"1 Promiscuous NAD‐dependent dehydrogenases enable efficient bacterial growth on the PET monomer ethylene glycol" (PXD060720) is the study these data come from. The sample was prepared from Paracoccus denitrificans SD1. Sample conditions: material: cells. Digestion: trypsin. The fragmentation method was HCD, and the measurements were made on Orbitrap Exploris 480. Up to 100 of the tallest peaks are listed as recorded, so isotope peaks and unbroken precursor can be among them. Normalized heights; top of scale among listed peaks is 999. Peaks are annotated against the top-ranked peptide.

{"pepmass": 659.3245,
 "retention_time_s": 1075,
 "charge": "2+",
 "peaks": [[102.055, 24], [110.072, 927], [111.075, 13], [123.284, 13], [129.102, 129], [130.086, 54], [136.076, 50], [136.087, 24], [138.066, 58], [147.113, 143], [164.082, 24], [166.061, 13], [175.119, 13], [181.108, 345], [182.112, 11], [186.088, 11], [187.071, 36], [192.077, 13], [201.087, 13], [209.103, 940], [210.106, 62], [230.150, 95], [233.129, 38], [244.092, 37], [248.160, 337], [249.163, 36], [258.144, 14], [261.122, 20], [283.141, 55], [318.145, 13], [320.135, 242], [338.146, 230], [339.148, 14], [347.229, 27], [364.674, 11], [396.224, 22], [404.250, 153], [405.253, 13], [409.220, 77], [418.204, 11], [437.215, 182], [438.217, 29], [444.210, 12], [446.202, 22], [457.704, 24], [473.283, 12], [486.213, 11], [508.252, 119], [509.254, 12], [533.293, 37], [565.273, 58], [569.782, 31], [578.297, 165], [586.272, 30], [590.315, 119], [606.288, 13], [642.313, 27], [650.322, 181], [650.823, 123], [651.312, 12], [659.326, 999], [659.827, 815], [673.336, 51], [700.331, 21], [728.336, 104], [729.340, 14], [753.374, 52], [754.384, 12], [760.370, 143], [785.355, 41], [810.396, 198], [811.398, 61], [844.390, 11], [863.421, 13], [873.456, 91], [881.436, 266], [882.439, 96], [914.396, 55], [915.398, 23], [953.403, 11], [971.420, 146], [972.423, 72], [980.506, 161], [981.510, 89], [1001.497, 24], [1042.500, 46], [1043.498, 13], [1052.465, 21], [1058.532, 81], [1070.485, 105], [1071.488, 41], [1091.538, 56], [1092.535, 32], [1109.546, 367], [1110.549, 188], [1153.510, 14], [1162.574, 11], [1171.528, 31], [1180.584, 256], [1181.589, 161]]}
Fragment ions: [(147.11, "y1+"), (248.16, "y2+"), (347.23, "y3+"), (404.25, "y4+"), (533.29, "y5+"), (590.32, "y6+"), (753.37, "y7+"), (810.40, "y8+"), (881.44, "y9+"), (980.51, "y10+"), (1109.55, "y11+"), (1180.58, "y12+"), (209.10, "b2+"), (338.15, "b3+"), (437.22, "b4+"), (508.25, "b5+"), (565.27, "b6+"), (283.14, "b6++"), (728.34, "b7+"), (364.67, "b7++"), (785.36, "b8+"), (914.40, "b9+"), (457.70, "b9++"), (971.42, "b10+"), (486.21, "b10++"), (1070.49, "b11+"), (1171.53, "b12+"), (586.27, "b12++"), (129.10, "y1-H2O+"), (130.09, "y1-NH3+"), (230.15, "y2-H2O+"), (863.42, "y9-H2O+"), (1091.54, "y11-H2O+"), (1162.57, "y12-H2O+"), (320.14, "b3-H2O+"), (953.40, "b10-H2O+"), (181.11, "a2+"), (409.22, "a4+"), (1042.50, "a11+"), (650.32, "precursor-H2O++"), (659.33, "precursor++"), (187.07, "internal-GE"), (201.09, "internal-AE"), (244.09, "internal-GEG"), (258.14, "internal-GVT"), (102.06, "immonium E"), (110.07, "immonium H"), (136.08, "immonium Y"), (111.08, "immonium H 13C"), (182.11, "a2+ 13C"), (210.11, "b2+ 13C"), (249.16, "y2+ 13C"), (339.15, "b3+ 13C"), (405.25, "y4+ 13C"), (438.22, "b4+ 13C"), (509.25, "b5+ 13C"), (650.82, "precursor-H2O++ 13C"), (659.83, "precursor++ 13C"), (729.34, "b7+ 13C"), (811.40, "y8+ 13C"), (882.44, "y9+ 13C"), (915.40, "b9+ 13C"), (972.42, "b10+ 13C"), (981.51, "y10+ 13C"), (1043.50, "a11+ 13C"), (1071.49, "b11+ 13C"), (1092.54, "y11-H2O+ 13C"), (1110.55, "y11+ 13C"), (1181.59, "y12+ 13C")]
Top candidate: HAEVAGYGEGVTK
Confidence: 0.99
Theoretical neutral mass: 1316.6361 Da
Intensity explained: 90%
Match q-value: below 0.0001
From protein: Leucine--tRNA ligase (leuS, A1B5Q5)
Position in protein: 411-423
Taxon: Paracoccus denitrificans
Order not shown by the fragments: none